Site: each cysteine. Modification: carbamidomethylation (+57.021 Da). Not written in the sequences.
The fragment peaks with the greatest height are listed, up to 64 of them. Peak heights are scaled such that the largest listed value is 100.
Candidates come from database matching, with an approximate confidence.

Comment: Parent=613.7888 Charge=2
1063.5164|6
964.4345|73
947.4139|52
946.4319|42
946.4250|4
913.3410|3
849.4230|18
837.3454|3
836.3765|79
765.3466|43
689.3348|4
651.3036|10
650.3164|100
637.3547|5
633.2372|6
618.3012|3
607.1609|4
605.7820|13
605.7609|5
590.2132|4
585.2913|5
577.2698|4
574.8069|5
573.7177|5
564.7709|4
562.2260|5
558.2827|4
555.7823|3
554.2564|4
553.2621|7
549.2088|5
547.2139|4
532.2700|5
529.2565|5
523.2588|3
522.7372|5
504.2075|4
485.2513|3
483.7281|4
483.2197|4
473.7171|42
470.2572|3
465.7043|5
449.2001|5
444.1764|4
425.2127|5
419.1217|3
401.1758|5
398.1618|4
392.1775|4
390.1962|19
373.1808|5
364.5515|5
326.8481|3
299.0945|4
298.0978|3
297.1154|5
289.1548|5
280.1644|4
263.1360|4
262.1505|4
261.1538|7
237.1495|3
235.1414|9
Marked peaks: y3 261.1538 | y4 390.1962 | y5 553.2621 | y6 650.3164 | y7 765.3466 | y8 836.3765 | y9 964.4345 | y10 1063.5164 | b2 263.1360 | b5 577.2698 | y9-H2O 946.4250 | y9-NH3 947.4139 | y9-H2O^2 473.7171 | y10-H2O^2 523.2588 | b3-H2O 373.1808 | a2 235.1414 | int(PYEGG) 504.2075
Call: YVQADPYEGGK - secure, 99%
Error: +1.2 ppm
Explained intensity: 64%
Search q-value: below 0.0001
Protein match: Phosphoribosylformylglycinamidine synthase subunit PurL (purL, Q9A5F0)
Protein's organism: Caulobacter vibrioides
Neutral mass: 1225.563 Da

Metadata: Sampled organism(s): Caulobacter vibrioides NA1000. Sample conditions: strain: NA1000; material: whole cells. Protease: trypsin. Mass spectrometer: timsTOF Pro.